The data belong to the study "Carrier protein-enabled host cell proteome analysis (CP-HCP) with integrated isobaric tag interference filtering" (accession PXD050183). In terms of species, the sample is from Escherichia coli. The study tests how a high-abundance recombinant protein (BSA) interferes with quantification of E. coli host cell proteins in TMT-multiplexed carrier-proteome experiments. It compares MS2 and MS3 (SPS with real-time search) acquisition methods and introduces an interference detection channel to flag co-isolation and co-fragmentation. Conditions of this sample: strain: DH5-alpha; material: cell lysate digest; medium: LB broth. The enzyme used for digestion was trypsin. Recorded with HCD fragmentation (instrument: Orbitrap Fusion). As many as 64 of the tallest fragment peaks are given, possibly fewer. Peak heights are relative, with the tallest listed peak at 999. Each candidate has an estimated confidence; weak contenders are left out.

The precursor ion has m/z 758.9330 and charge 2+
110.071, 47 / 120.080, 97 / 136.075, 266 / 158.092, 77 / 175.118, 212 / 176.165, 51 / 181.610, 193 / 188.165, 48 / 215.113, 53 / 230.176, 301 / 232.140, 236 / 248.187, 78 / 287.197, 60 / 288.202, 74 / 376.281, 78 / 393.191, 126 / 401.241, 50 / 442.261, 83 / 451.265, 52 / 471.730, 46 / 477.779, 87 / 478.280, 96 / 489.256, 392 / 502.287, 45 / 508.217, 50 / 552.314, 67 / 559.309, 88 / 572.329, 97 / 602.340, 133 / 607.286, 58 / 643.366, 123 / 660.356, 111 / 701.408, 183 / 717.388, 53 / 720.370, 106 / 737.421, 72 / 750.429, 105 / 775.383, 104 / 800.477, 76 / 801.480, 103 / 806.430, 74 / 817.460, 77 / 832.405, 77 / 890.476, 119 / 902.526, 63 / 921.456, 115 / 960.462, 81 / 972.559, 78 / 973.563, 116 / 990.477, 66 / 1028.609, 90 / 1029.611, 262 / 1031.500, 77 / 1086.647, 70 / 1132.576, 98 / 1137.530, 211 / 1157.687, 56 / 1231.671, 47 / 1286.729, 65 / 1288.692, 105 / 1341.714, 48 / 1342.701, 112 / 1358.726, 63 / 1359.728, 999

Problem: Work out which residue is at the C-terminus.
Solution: Residue: arginine (R).

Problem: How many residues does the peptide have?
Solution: It contains 13 residues.

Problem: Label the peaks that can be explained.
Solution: 175.118 (y1); 232.140 (y2); 717.388 (y7); 1028.609 (y10); 572.329 (y11++); 287.197 (b1); 489.256 (b3); 602.340 (b4); 701.408 (b5); 800.477 (b6); 972.559 (b8); 158.092 (y1-NH3); 215.113 (y2-NH3); 750.429 (p-NH3++)

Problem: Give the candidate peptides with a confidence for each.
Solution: (+229.16)-GSDLVVTAIAEGR (99%)

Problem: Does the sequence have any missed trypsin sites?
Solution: No missed cleavages.

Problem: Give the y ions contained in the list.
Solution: y1, y2, y7, y10 and y11.

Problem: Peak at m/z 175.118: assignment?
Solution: The ion at m/z 175.118 is y1, corresponding to the last residue (R), charge 1+.

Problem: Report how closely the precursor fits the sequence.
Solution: The expected m/z is 758.9303, making the error +3.6 ppm.